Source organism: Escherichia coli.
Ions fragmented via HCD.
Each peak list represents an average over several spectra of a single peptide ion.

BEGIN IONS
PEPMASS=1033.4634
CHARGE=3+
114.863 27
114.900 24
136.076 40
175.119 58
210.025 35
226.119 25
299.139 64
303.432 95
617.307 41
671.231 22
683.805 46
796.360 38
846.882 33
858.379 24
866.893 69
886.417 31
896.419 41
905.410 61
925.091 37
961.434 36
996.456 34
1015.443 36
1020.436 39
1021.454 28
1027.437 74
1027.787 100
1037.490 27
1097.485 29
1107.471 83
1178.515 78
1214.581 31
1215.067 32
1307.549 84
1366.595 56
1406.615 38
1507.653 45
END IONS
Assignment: YYN[Deamidated]NDAREPKNPQTVEASDSSNPMVDR
P(correct): 45%
Alternatives: YYNN[Deamidated]DAREPKNPQTVEASDSSNPMVDR, 40%; YYNNDAREPKN[Deamidated]PQTVEASDSSNPMVDR, 5%
The peaks do not settle the modification site.
Fragment annotation for the leading candidate:
m/z 175.119: y(1)
m/z 617.307: y(5)
m/z 905.410: y(8)
m/z 1020.436: y(9)
m/z 1107.471: y(10)
m/z 1178.515: y(11)
m/z 1307.549: y(12)
m/z 1406.615: y(13)
m/z 1507.653: y(14)
m/z 866.893: y(16)²⁺
m/z 1214.581: y(22)²⁺
m/z 886.417: y(24)³⁺
m/z 671.231: b(5)
m/z 1366.595: b(11)
m/z 683.805: b(11)²⁺
m/z 796.360: b(13)²⁺
m/z 846.882: b(14)²⁺
m/z 896.419: b(15)²⁺
m/z 996.456: b(17)²⁺
m/z 1097.485: b(19)²⁺
m/z 858.379: y(16)-NH3²⁺
m/z 299.139: a(2)
m/z 1027.787: parent-NH3³⁺
m/z 226.119: internal-PQ
m/z 136.076: imm. Y
m/z 1021.454: y(9)+i
m/z 1215.067: y(22)²⁺+i